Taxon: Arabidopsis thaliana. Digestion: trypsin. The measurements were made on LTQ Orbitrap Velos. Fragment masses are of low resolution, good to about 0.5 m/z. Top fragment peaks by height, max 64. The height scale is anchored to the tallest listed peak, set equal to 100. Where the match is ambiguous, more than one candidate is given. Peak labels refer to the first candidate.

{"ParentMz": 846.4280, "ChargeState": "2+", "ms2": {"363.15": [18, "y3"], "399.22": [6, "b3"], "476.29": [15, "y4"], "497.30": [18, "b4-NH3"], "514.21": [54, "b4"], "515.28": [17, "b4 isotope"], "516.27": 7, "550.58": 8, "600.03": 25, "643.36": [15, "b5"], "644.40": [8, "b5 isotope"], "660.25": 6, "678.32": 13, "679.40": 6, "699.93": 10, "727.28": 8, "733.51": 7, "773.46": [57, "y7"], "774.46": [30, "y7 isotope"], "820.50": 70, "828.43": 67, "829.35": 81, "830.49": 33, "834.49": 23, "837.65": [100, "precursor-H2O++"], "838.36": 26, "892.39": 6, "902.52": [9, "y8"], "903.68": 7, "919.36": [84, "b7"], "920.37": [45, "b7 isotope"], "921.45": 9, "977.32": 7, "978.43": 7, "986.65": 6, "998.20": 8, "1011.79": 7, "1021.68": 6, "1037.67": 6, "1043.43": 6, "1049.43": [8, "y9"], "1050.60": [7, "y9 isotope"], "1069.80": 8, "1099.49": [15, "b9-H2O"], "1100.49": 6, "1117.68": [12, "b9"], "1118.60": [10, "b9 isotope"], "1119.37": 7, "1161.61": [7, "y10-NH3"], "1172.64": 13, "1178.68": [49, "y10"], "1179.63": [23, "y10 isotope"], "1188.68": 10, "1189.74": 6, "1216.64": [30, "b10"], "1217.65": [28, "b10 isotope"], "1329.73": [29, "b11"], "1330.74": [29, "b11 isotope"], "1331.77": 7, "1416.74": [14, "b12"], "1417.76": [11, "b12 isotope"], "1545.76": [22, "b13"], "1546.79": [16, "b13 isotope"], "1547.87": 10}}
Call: RLEDEFEPTVLSEK
Reliability: 0.99
Modifications: none
Calculated monoisotopic mass: 1690.8414 Da
Share of listed intensity explained: 59%
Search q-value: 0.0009
Measured neutral mass: 1690.841 Da